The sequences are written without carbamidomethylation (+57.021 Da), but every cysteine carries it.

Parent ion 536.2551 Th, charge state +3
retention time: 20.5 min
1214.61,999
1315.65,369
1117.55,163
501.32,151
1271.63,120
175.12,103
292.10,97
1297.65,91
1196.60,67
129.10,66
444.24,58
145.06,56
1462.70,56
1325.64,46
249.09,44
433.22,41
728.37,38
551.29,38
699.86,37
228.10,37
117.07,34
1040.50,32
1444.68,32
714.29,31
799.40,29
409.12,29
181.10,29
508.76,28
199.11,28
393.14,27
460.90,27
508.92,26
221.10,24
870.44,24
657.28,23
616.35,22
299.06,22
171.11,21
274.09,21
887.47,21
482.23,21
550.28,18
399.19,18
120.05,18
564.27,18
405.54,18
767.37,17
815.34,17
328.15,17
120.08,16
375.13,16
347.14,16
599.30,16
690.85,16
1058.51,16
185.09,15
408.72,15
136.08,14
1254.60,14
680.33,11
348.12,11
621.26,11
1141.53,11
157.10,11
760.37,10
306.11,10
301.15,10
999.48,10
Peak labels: a2 = 117.07, b2 = 145.06, internal AV = 171.11, y1 = 175.12, internal TP-H2O = 181.10, internal TP = 199.11, internal M[Oxidation]T-CO = 221.10, b3-CH4SO = 228.10, internal M[Oxidation]T = 249.09, b3-H2O = 274.09, b3 = 292.10, internal GM[Oxidation]T = 306.11, internal PTE = 328.15, b4-H2O = 375.13, b4 = 393.14, internal PTEA = 399.19, y7²⁺ = 408.72, y8²⁺ = 444.24, y4 = 501.32, y9²⁺ = 508.76, y10-H2O²⁺ = 550.28, y11-NH3²⁺ = 599.30, y5 = 616.35, y6-NH3 = 728.37, y14²⁺ = 760.37, y7-NH3 = 799.40, y8-NH3 = 870.44, y8 = 887.47, y9-NH3 = 999.48, y10 = 1117.55, y11-H2O = 1196.60, y11 = 1214.61, y12-H2O = 1297.65, y12 = 1315.65, y13-H2O = 1444.68, y13 = 1462.70
Peptide candidates:
  SGM[Oxidation]TPTEAAEDAVRR, very high, 99%
PTMs: oxidation on M3
Precursor mass error: +1.1 ppm
Bond coverage: 11 of 14
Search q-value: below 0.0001
From protein: Uncharacterized protein (SMACR_06038, A0A8S8ZFW5)
Protein positions: 392-406
Species: Sordaria macrospora
Observed mass: 1605.743 Da
Residues whose order the peaks leave open: A9-E10, A12-R14

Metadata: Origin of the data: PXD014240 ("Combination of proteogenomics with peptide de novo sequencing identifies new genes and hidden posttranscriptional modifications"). The sample was taken from Sordaria macrospora. Experimental condition: strain: R19027 (wild type); genotype: wild type; genome: PRJNA391581; material: mycelium; time: 7 days; medium: BMM liquid medium; method: trypsin digestion, pH 8. Peptides were produced with trypsin as the protease.